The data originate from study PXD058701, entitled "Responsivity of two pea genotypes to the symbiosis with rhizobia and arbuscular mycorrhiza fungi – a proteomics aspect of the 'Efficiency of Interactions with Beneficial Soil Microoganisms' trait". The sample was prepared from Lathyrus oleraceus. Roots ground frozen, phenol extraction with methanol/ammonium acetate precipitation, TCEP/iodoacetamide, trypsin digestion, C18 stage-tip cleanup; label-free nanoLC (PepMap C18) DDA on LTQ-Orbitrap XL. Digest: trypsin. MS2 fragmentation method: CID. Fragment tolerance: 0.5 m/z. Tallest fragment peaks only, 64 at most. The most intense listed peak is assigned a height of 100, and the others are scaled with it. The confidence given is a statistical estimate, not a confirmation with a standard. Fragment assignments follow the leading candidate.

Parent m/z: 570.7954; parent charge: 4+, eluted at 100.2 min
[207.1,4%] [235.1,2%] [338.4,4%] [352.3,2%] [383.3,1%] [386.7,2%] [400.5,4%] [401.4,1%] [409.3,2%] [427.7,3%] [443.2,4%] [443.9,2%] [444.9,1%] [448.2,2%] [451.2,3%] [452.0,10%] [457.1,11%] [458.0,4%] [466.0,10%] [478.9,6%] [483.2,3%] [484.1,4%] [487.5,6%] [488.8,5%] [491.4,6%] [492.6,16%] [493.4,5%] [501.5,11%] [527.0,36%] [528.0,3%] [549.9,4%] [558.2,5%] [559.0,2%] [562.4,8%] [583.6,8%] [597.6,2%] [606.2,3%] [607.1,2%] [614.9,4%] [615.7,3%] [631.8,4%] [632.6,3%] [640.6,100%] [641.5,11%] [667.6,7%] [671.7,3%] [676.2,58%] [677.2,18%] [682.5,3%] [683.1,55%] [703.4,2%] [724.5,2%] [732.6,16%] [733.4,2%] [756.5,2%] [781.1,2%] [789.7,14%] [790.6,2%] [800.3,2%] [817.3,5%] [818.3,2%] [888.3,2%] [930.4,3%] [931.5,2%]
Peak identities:
y10^2 583.6
y11^2 640.6
y12^2 676.2
y13^2 732.6
y14^2 789.7
y18^3 683.1
b7 817.3
b8 930.4
b8^2 466.0
b9^2 501.5
b11^2 614.9
b7-NH3 800.3
a2 207.1
y14^3 or y9^2 527.0
b7 M+1 818.3
b8 M+1 931.5
Ranked matches:
1) SFSHMLNLANLAEEVQIAHR: very likely
Modifications: none; Calculated monoisotopic mass: 2279.1481 Da; Precursor error: +1.9 ppm; Explained intensity: 62%; Backbone bonds with an ion: 7 of 19; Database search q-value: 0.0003